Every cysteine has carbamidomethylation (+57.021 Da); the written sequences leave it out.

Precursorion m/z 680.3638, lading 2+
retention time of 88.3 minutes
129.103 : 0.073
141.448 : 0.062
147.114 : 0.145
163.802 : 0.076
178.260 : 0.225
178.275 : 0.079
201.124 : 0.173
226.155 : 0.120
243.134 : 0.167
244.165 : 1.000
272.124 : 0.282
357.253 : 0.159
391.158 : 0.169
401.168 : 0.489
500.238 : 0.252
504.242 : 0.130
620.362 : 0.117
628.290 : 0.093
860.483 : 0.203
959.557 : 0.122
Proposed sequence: (+43.01)-DIEVQDFLIPK (0.90)
Molecular formula: C62H98N14O20 | Mass error: +3.6 ppm | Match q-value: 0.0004
Interpreted peaks: 147.114 (y1 +K), 244.165 (y2 +P), 357.253 (y3 +I), 860.483 (y7), 959.557 (y8 +V), 272.124 (b2 +(+43.01)-DI), 401.168 (b3 +E), 500.238 (b4 +V), 628.290 (b5 +Q), 129.103 (y1-H2O), 226.155 (y2-H2O), 243.134 (IE internal), 504.242 (QDFL internal)

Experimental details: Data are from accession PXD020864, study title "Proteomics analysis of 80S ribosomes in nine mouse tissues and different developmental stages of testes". Derived from Mus musculus. Sample details: material: liver; time: adult; extract: 80S ribosome (monosome) proteins. Enzyme: trypsin. Setup: Orbitrap Fusion Lumos, HCD.